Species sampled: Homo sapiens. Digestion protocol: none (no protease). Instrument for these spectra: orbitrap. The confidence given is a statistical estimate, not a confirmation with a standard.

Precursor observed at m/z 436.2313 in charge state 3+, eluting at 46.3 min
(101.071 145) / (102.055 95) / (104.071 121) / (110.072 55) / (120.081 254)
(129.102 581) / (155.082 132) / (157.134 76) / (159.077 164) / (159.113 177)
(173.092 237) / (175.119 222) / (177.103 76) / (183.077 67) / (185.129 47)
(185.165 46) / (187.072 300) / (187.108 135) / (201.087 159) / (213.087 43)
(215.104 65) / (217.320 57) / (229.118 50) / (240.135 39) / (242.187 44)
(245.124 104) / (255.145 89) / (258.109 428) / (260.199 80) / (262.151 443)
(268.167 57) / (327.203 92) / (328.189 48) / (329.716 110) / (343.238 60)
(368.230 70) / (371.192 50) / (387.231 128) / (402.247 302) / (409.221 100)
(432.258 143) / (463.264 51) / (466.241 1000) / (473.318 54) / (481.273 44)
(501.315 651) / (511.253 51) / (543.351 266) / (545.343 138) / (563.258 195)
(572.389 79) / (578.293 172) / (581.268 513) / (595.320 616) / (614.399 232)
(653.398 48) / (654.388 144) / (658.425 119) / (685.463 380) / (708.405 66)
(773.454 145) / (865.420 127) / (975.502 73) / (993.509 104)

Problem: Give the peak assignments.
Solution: a1 102.055, immonium F 120.081, int(AI-CO) 157.134, a2 173.092, y1 175.119, b2-H2O 183.077, int(AI) 185.129, b2 201.087, int(LD) 229.118, int(IK) 242.187, y2-NH3 245.124, y2 262.151, y3 409.221, y4 466.241, b5-H2O 481.273, y5-H2O 563.258, y5 581.268, b6-H2O 595.320, b7-H2O 708.405, y8 865.420, y9-H2O 975.502, y9 993.509

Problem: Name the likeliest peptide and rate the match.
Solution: EAIKGNLDGFSR
Confidence in the match: secure
Alternative assignments: none
Likely also present: DAAIVGAVR/2 at m/z 436.25, with b2 187.072, b3 258.109, b4 371.192, y4 402.247, y5 501.315, y6 614.399